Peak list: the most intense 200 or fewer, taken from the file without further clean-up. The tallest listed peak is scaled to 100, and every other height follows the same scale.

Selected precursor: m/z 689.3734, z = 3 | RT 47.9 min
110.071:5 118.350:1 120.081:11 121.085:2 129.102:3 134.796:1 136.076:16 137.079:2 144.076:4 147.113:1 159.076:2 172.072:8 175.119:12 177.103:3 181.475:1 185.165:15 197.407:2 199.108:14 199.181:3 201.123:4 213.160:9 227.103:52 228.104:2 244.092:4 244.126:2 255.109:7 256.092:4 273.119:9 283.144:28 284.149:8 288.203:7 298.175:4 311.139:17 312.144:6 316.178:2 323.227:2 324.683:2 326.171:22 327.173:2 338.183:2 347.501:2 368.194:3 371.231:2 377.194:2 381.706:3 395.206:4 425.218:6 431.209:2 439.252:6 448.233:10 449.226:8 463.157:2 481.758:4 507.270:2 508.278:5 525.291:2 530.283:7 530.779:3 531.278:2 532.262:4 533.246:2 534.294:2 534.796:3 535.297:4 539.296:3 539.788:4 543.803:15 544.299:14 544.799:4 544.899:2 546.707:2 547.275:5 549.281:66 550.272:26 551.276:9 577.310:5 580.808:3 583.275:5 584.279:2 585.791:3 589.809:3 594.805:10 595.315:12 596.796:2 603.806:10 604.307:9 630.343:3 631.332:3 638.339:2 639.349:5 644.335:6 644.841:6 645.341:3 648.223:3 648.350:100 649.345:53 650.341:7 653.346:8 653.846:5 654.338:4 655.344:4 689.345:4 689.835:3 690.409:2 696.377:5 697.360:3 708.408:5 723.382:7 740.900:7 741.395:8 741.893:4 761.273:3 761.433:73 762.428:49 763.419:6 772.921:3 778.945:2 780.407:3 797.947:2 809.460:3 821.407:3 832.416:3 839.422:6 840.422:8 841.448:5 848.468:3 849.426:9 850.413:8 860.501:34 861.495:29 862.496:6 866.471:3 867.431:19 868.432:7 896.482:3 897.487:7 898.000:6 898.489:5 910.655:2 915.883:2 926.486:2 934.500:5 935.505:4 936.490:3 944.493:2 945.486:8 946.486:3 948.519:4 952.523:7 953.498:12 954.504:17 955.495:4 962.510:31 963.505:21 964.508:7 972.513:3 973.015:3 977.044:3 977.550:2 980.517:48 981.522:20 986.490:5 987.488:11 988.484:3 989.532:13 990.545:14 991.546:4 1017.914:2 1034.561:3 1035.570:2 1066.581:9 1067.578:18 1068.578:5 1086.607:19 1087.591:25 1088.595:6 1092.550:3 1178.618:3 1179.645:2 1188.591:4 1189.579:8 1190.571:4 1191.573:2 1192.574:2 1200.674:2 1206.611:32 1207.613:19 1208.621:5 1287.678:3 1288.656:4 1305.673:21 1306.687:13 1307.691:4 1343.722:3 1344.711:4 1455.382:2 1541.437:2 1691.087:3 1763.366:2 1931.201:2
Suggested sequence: NGTLSLHGSLPEVIVTC[+57.0215]LR
Confidence in the match: confident, 99%
Modifications: carbamidomethylation on C17
Formula: C89H152N26O28S
Error: -0.3 ppm
Intensity explained: 53%
Precursor neutral mass: 2065.098 Da
Labelled peaks:
* 110.07 = immonium H
* 144.08 = a2
* 159.08 = int(GT)
* 172.07 = b2
* 175.12 = y1
* 185.17 = int(VI-CO)
* 199.11 = int(PE-CO)
* 201.12 = int(LS)
* 213.16 = int(VI)
* 227.10 = int(PE)
* 228.10 = int(PE) M+1
* 255.11 = b3-H2O
* 256.09 = b3-NH3
* 273.12 = b3
* 288.20 = y2
* 298.18 = int(SLP)
* 326.17 = int(PEV)
* 327.17 = int(PEV) M+1
* 338.18 = int(SLH)
* 368.19 = b4-H2O
* 395.21 = int(SLHG)
* 425.22 = b9-H2O++
* 431.21 = y3-NH3
* 439.25 = int(LPEV)
* 448.23 = y3
* 481.76 = b10-H2O++
* 530.28 = b11-H2O++
* 534.80 = y9-H2O++
* 543.80 = y9++
* 549.28 = y4
* 594.81 = b12-H2O++
* 603.81 = b12++
* 604.31 = b12++ M+1
* 630.34 = y5-H2O
* 644.34 = b13-H2O++
* 644.84 = b13-H2O++ M+1
* 645.34 = b13-H2O++ M+2
* 648.35 = y5
* 653.35 = b13++
* 653.85 = b13++ M+1
* 723.38 = b7
* 740.90 = y13++
* 761.43 = y6
* 780.41 = b8
* 849.43 = b9-H2O
* 850.41 = b9-NH3
* 860.50 = y7
* 867.43 = b9
* 868.43 = b9 M+1
* 952.52 = a10
* 962.51 = b10-H2O
* 972.51 = y8-NH3
* 980.52 = b10
* 981.52 = b10 M+1
* 1086.61 = y9
* 1178.62 = a12
* 1188.59 = b12-H2O
* 1189.58 = b12-NH3
* 1206.61 = b12
* 1207.61 = b12 M+1
* 1208.62 = b12 M+2
* 1287.68 = b13-H2O
* 1288.66 = b13-NH3
* 1305.67 = b13
* 1306.69 = b13 M+1
* 1307.69 = b13 M+2
* 1343.72 = y12

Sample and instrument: Experimental condition: run type: standard. Fragmentation = HCD. Sample: chemically synthesised peptides.